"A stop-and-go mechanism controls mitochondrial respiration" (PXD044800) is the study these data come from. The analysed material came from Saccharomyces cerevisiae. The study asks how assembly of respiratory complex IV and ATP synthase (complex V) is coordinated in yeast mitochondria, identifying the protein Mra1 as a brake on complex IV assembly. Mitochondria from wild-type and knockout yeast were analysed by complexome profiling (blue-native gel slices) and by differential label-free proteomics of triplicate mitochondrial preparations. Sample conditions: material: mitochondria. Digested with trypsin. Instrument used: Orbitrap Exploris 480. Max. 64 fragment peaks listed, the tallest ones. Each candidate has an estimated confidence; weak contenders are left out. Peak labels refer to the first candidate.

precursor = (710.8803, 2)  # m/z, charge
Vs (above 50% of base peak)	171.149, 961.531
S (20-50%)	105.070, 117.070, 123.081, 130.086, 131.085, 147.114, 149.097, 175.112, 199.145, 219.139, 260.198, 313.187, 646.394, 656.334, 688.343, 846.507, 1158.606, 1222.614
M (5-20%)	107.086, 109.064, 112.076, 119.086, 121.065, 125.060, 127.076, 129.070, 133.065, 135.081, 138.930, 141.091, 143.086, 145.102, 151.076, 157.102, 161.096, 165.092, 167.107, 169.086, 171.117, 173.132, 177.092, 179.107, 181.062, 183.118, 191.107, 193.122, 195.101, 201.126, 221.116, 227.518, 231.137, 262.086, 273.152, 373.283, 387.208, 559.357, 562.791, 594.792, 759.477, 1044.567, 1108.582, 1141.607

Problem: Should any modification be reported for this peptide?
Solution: Yes, list oxidation on M4.

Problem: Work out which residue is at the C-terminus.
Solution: Lysine, K.

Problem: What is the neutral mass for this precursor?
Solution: Using (m/z − 1.00728) × 2, the mass is 1419.746 Da.

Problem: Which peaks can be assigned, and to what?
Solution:
y1 +K 147.114
y2 +I 260.198
y3 +L 373.283
y4 +W 559.357
y5 +S 646.394
y6 +I 759.477
y7 +S 846.507
y8 +D 961.531
y9 +M(+15.99) 1108.582
y10 +N 1222.614
b2 +VV 199.145
b3 +N 313.187
y1-NH3 130.086
a2 171.149

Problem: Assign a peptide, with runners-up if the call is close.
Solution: VVNM(+15.99)DSISWLIK
Confidence: very strong, 99%
Other candidates: -

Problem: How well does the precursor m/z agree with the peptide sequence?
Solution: A theoretical m/z of 710.8789 puts the error at +2.0 ppm.

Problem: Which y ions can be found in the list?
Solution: y1, y2, y3, y4, y5, y6, y7, y8, y9 and y10.

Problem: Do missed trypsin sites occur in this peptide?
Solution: There are none.

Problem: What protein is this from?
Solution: Cytochrome b translational activator protein CBS1, mitochondrial (CBS1, P14066), residues 140 to 151.